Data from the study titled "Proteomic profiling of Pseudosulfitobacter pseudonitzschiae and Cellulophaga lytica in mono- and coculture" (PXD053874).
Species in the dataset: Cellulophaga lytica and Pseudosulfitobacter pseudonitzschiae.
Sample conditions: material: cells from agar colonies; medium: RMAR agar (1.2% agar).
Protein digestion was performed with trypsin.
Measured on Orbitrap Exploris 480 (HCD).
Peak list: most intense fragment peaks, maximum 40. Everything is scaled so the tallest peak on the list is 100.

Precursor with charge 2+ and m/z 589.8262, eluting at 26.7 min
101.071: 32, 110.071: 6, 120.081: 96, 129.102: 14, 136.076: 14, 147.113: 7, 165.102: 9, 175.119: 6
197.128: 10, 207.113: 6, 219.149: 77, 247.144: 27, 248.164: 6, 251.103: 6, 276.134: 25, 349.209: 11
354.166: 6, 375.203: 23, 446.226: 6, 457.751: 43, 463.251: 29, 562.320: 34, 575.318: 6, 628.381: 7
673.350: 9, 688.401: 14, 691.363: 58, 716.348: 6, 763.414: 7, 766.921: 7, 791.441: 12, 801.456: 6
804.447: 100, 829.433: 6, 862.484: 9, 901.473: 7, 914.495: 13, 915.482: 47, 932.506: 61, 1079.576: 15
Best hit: VFQLEVNTTK (0.99)
Modifications: none | Calculated mass: 1177.6343 Da | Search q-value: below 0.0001 | Observed mass: 1177.638 Da
Fragment annotation: 101.07 (immonium Q), 120.08 (immonium F), 129.10 (y1-H2O), 147.11 (y1), 219.15 (a2), 247.14 (b2), 276.13 (int. FQ), 349.21 (y3), 375.20 (b3), 446.23 (y4-NH3), 457.75 (y8-H2O++), 463.25 (y4), 562.32 (y5), 673.35 (y6-H2O), 691.36 (y6), 804.45 (y7), 914.50 (y8-H2O), 915.48 (y8-NH3), 932.51 (y8), 1079.58 (y9)